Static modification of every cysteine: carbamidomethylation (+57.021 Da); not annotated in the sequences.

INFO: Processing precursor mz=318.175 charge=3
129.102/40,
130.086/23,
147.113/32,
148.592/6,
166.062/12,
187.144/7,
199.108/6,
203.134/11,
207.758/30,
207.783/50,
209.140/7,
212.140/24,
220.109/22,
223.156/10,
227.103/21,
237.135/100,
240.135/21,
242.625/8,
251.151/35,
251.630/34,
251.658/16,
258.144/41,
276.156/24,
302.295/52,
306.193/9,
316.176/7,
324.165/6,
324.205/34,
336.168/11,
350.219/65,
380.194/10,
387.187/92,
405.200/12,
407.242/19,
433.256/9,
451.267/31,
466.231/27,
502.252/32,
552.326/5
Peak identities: y1 at 147.113, y2 at 276.156, y3 at 405.200, y4 at 502.252, y4++ at 251.630, b2 at 237.135, b3 at 350.219, b4 at 451.267, y1-H2O at 129.102, y1-NH3 at 130.086, y2-H2O at 258.144, y3-H2O at 387.187, y4-H2O++ at 242.625, b4-H2O at 433.256, a2 at 209.140, internal-TP at 199.108, internal-HL-CO at 223.156, internal-PE at 227.103, internal-HL at 251.151
Candidate sequences: {"VHLTPEEK": "firm"}
PTMs: none
Chemical formula: C42H69N11O14
Monoisotopic mass: 951.5025 Da
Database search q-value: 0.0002

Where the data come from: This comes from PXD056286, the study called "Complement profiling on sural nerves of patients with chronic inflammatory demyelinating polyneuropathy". organism=Homo sapiens. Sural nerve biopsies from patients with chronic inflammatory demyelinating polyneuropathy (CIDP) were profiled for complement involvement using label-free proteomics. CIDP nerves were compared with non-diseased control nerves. Conditions of this sample: material: sural nerve. Digestion protease: trypsin. Run on Q Exactive HF, fragmented with HCD.